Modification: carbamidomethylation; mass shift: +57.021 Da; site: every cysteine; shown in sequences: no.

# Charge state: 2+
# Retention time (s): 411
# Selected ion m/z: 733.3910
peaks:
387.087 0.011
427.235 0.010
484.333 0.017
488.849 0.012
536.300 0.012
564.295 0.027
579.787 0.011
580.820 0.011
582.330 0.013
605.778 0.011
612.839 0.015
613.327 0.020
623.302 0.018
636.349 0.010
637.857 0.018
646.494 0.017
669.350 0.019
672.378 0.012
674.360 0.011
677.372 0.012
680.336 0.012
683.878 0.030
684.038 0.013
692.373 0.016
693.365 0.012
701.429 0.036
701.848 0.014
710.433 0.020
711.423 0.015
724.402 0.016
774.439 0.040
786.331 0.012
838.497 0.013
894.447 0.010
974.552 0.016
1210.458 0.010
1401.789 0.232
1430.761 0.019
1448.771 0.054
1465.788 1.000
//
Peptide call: LQGQHQPM(ox)QVRK
Confidence in the match: 90%
PTMs: oxidation on M8; Monoisotopic mass: 1464.7620 Da; Mass error: +3.7 ppm; Share of listed intensity explained: 6%; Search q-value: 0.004; Precursor neutral mass: 1464.767 Da; Residues the ladder does not order: L1-Q4, M8-K12
Annotation: b4 at 427.235, b5 at 564.295, y5 at 677.372, y6-CH4SO at 710.433, y6 at 774.439

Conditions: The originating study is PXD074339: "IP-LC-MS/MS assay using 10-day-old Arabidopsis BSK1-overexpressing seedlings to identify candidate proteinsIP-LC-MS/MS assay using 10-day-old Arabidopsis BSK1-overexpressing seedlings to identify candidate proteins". The sample analysed here came from Arabidopsis thaliana. The study seeks proteins that interact with the kinase BSK1 in Arabidopsis. Sample conditions: material: seedlings; time: 10 days; extract: anti-GFP immunoprecipitation. The proteins were cleaved with trypsin. Fragmentation was carried out by CID, with timsTOF Pro as the instrument.